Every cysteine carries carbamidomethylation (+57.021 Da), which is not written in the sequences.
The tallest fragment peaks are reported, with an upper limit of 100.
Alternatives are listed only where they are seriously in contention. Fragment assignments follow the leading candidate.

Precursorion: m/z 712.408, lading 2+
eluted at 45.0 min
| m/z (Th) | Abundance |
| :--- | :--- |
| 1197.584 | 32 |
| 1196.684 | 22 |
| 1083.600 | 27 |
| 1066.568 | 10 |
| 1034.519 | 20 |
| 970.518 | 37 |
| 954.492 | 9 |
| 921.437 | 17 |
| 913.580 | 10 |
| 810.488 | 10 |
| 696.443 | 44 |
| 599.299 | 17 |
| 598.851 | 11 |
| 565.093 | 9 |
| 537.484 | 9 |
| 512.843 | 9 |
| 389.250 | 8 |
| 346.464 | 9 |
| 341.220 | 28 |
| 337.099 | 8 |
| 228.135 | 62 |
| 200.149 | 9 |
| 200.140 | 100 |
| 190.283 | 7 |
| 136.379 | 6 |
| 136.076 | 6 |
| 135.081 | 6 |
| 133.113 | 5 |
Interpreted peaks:
y3: 389.250
y6: 696.443
y7: 810.488
y8: 970.518
y9: 1083.600
y10: 1196.684
y10^2: 598.851
b2: 228.135
b3: 341.220
y9-17: 1066.568
a2: 200.140
Likeliest peptide: NIILCNPPINKK
Match confidence: very high, 99%
Modified residues: only the fixed ones
Molecular formula: C63H110N18O17S
Monoisotopic mass: 1422.8017 Da
Matched intensity: 66%
Backbone bonds with an ion: 6 of 11
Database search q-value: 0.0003
Protein match: nucleoside-diphosphate kinase (PBANKA_0104400, A0A509AAB1)
Taxon: Plasmodium berghei
Observed mass: 1422.801 Da
Residues the ladder does not order: N1-I2, P7-I9, N10-K12

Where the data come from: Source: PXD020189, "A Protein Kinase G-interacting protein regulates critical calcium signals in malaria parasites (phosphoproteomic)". This one is from Plasmodium berghei ANKA. Experimental condition: strain: ANKA. The enzyme used for digestion was trypsin. MS instrument: Orbitrap Fusion Lumos.